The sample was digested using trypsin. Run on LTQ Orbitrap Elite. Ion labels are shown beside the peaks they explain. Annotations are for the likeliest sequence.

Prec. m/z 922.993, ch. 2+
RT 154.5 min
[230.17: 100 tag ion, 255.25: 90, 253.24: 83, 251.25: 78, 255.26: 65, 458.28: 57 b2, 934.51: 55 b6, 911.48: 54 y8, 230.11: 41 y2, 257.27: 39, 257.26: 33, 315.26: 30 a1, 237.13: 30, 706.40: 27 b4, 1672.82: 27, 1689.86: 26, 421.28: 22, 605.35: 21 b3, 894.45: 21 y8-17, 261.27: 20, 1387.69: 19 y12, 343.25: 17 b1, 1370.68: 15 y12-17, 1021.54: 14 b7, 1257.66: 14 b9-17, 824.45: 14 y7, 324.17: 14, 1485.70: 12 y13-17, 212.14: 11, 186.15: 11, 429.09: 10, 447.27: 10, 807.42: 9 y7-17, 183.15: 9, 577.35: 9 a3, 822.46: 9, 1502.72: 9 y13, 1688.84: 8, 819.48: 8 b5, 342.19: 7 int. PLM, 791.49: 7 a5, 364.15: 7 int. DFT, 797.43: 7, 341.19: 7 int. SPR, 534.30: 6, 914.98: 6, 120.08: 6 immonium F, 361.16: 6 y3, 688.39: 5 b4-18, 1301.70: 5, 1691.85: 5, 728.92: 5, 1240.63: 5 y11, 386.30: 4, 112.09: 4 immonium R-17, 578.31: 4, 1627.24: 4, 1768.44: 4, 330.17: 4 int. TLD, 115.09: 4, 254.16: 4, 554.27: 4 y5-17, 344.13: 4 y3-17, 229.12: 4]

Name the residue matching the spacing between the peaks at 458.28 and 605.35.
The distance between the peaks is 147.07, which fits the residue mass of phenylalanine (F), 147.07.

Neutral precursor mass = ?
Computed: 1843.971 Da. Method: (m/z − 1.00728) × 2.

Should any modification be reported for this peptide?
Yes, modified as follows: a TMT 6/10/11-plex tag on the N-terminus.

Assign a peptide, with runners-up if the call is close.
(tmt)-IDFTLDSPRPLMPN - 0.99

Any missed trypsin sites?
No, none.

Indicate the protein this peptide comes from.
glucuronosyltransferase (A0A3Q2GNB6), residues 288 to 301 (shared; other genes: 9).

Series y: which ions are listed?
y2, y3, y7, y8, y11, y12 and y13.